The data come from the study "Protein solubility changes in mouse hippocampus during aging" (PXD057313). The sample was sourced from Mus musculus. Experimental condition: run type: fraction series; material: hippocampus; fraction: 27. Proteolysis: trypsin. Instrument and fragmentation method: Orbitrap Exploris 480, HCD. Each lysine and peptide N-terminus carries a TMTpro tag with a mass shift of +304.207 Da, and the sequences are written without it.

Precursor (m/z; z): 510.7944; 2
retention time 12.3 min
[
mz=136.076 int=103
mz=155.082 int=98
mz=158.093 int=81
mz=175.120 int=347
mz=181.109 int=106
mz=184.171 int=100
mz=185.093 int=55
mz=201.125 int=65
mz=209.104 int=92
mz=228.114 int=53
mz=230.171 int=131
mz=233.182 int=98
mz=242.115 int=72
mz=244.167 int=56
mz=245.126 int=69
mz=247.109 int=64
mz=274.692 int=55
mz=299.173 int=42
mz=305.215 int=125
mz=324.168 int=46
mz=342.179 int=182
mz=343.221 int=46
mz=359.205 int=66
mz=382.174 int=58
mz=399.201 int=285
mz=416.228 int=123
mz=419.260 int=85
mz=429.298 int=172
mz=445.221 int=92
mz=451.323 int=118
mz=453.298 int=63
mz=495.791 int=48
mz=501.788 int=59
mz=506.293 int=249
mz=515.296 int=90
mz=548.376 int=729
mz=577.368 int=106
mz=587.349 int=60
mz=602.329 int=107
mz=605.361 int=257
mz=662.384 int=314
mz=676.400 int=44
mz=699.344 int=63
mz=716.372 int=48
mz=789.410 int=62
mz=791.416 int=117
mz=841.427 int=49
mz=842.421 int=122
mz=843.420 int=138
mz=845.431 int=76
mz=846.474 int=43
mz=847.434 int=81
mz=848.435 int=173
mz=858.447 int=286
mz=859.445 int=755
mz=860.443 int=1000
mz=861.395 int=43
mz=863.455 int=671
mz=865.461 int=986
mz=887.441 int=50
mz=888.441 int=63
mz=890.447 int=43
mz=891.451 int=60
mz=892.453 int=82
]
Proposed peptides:
1. NSVGPSR, 0.99
PTMs: only the fixed ones | Formula: C36[13C]7H74N12[15N]2O14 | Theoretical neutral mass: 1019.5684 Da | Error: +5.7 ppm | Protein: DnaJ homolog subfamily B member 4 (Dnajb4, Q9D832) | Location: 147-153 | Residues the ladder does not order: P5-S6
Annotated peaks: 158.093 = y1-17, 175.120 = y1, 242.115 = int. GPS, 245.126 = y2-17, 305.215 = intact tag, 342.179 = y3-17, 359.205 = y3, 399.201 = y4-17, 416.228 = y4, 419.260 = b1, 501.788 = parent-18^2+, 506.293 = b2, 515.296 = y5, 577.368 = a3, 587.349 = b3-18, 602.329 = y6, 605.361 = b3, 662.384 = b4, 846.474 = b6